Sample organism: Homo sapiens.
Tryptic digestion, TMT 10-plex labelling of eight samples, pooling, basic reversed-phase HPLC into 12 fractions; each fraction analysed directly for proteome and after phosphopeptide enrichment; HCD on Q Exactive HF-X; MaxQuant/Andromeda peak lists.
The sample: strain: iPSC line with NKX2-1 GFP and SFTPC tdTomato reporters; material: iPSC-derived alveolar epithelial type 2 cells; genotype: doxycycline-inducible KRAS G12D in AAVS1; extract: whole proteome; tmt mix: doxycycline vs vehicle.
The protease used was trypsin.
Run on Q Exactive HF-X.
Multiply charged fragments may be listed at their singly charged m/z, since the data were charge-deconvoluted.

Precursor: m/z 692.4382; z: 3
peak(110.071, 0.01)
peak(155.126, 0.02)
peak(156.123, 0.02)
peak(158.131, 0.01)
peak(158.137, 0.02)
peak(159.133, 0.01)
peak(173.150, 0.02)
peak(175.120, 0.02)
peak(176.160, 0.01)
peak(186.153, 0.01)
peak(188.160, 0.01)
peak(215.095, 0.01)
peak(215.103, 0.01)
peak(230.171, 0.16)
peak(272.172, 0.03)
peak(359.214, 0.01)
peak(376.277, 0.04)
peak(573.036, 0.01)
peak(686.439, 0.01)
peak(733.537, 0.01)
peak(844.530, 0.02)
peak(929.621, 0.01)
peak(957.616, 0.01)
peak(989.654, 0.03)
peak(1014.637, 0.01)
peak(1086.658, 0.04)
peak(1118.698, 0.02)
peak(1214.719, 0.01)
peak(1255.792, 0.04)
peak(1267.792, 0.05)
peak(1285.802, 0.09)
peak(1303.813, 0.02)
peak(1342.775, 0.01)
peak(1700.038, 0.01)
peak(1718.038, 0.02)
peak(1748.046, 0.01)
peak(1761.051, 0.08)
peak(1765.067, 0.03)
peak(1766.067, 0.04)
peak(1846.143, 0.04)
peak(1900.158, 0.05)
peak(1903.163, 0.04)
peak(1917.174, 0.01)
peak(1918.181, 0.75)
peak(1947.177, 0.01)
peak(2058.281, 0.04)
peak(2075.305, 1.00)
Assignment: (tmt)-EK(tmt)QIEQQK(tmt)K(tmt)
Estimated confidence: 90%
Other possibilities: none
Chemical formula: C81[13C]16H167N19[15N]4O25; Monoisotopic mass: 2074.2922 Da; Precursor mass error: +0.3 ppm; Cleavages seen: 7 of 8; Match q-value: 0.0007
Interpreted peaks:
  376.277 y1
  733.537 y2
  989.654 y4
  1118.698 y5
  573.036 y8+++
  359.214 b1
  844.530 b3
  957.616 b4
  1086.658 b5
  1214.719 b6
  1342.775 b7
  1700.038 b8
  929.621 a4
  686.439 precursor-H2O+++
  2075.305 precursor
  230.171 whole tag